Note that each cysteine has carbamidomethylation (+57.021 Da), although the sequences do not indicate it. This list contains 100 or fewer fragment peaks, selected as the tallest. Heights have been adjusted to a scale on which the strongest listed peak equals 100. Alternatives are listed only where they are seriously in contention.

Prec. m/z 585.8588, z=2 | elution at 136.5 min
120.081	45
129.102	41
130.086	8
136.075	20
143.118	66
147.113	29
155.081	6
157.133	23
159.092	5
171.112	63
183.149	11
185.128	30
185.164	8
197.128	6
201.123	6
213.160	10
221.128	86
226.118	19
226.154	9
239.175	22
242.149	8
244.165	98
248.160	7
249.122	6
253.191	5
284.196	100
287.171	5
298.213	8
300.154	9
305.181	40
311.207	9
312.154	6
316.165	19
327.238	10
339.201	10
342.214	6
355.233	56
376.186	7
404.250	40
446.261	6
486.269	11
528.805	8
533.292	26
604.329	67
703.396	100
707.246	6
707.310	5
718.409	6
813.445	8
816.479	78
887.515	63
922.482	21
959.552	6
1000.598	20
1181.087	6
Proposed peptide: GILAIVAEVGTK (confidence 99%)
Modifications: none | Formula: C53H95N13O16 | Mass error: +0.9 ppm | Matched intensity: 65% | Bonds covered: 10 of 11 | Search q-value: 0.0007 | Measured neutral mass: 1169.703 Da
Peak annotations:
  129.102 y1-H2O+
  130.086 y1-NH3+
  143.118 a2+
  147.113 y1+
  157.133 internal-LA-CO
  171.112 b2+
  185.128 internal-LA
  185.164 internal-IV-CO
  213.160 internal-IV
  248.160 y2+
  284.196 b3+
  287.171 y3-H2O+
  298.213 internal-ILA
  300.154 internal-VAE
  305.181 y3+
  327.238 a4+
  355.233 b4+
  404.250 y4+
  533.292 y5+
  604.329 y6+
  703.396 y7+
  816.479 y8+
  887.515 y9+
  1000.598 y10+

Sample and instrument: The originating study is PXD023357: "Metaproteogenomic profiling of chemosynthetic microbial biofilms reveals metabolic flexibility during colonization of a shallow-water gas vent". Enzymatic digestion was performed using trypsin.